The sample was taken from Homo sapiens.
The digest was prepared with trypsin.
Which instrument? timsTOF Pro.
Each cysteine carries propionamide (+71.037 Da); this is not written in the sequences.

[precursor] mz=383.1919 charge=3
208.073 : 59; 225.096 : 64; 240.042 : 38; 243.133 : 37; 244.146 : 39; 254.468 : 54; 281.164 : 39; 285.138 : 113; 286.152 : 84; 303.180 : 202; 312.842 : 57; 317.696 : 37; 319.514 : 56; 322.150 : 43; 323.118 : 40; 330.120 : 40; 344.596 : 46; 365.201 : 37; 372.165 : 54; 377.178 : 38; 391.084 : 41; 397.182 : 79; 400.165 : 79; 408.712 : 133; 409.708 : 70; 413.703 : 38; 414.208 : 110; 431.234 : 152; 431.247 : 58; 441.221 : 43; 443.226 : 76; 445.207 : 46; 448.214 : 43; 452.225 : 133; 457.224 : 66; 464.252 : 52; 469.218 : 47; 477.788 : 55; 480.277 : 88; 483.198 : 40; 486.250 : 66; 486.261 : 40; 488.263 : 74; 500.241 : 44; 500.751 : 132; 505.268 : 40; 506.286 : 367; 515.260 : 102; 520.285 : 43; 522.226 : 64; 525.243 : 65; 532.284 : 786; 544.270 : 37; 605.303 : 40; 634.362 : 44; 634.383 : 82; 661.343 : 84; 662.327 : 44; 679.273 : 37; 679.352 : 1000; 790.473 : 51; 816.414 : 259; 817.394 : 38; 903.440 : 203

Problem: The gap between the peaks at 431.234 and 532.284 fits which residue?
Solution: gap=101.050; residue=threonine (T); residue mass=101.048

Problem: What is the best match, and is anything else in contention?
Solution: FPSHFTQQR
Probability correct: 99%

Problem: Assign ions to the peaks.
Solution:
- 679.352: y5
- 532.284: y4
- 816.414: y6
- 903.440: y7
- 303.180: y2
- 431.234: y3
- 408.712: y6^2
- 452.225: y7^2
- 500.751: y8^2
- 414.208: y3-NH3
- 515.260: y4-NH3
- 286.152: y2-NH3
- 661.343: y5-H2O
- 443.226: y7-H2O^2
- 225.096: int SH
- 372.165: int SHF
- 469.218: b4
- 662.327: y5-NH3
- 322.150: int PSH
- 441.221: a4

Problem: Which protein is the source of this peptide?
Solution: E3 ubiquitin-protein ligase HUWE1 (HUWE1, Q7Z6Z7), residues 3347 to 3355.